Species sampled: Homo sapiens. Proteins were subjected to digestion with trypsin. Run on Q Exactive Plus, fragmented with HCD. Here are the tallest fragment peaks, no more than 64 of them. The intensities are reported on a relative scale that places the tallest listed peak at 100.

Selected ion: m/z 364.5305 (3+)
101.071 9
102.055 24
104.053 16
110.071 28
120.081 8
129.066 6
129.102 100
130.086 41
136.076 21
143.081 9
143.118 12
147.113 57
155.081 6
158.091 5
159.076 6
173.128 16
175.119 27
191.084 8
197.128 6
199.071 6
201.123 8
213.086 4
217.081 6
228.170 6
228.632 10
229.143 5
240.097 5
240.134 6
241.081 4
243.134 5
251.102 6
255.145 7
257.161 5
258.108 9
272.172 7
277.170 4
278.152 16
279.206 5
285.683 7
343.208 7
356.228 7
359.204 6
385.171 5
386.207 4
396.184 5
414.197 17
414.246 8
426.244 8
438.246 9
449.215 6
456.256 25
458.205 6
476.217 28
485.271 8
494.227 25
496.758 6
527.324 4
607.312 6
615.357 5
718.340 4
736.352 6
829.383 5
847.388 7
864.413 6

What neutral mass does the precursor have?
The value is 1090.570 Da, the product of (m/z − 1.00728) and 3.

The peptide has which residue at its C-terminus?
Lysine, i.e. K.

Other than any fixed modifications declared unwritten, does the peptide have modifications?
No reportable modification.

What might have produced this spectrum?
VKQELESMK (confidence 99%)

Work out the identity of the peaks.
y1 147.113, y2 278.152, y4 494.227, y5 607.312, y6 736.352, y7 864.413, y8++ 496.758, b2 228.170, b3 356.228, b4 485.271, y1-H2O 129.102, y1-NH3 130.086, y4-H2O 476.217, y6-H2O 718.340, y7-NH3 847.388, immonium Q 101.071, immonium E 102.055, immonium M 104.053

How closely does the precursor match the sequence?
That is an error of +0.4 ppm, since the calculated m/z is 364.5304.